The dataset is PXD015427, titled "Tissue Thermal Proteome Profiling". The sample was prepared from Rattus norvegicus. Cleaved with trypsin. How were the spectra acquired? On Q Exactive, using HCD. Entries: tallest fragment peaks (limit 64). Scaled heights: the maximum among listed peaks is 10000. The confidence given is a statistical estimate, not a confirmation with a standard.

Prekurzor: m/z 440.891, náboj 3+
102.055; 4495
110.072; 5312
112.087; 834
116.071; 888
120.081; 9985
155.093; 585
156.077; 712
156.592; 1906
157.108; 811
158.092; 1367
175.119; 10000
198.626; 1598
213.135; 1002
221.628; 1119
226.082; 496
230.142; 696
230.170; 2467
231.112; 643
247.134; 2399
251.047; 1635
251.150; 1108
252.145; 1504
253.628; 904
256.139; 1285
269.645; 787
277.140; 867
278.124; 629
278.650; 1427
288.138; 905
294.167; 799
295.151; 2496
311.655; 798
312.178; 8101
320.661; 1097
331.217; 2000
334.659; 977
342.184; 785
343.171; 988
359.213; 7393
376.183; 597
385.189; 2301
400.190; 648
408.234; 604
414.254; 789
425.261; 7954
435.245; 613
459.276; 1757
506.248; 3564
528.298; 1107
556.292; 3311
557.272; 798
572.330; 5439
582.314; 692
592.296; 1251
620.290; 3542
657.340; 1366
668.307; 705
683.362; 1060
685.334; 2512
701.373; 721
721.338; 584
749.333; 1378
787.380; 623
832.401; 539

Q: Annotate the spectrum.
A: y1+ +R 175.119, y2+ +H 312.178, y2++ 156.592, y3+ +I 425.261, y3++ 213.135, y4+ +F 572.330, y5+ +E 701.373, b1+ +[TMT6plex]-E 359.213, b2+ +M[Oxidation] 506.248, b3+ +N 620.290, b4+ +E 749.333, y1-H2O+ 157.108, y1-NH3+ 158.092, y2-H2O+ 294.167, y2-NH3+ 295.151, y3-NH3+ 408.234, y5-H2O+ 683.362, y5-H2O++ 342.184, b3-CH4SO+ 556.292, b4-CH4SO+ 685.334, b5-CH4SO+ 832.401, a1+ 331.217, a3+ 592.296, a4+ 721.338, internal IH 251.150, imm(E) 102.055, imm(H) 110.072, imm(R-NH3) 112.087, imm(F) 120.081, whole tag 230.170

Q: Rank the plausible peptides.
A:
1. [TMT6plex]-EM[Oxidation]NEFIHR (confidence 0.99)

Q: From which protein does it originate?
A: PNN interacting serine and arginine rich protein (Pnisr, F1MAQ8), residues 454 to 461; number of other genes with the same peptide: 3.

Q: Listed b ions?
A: b1, b2, b3 and b4.

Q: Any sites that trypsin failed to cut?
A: Count: 0.

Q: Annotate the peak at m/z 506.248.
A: m/z: 506.248 | Ion: b2+ | Description: the first 2 residues (EM), charge 1+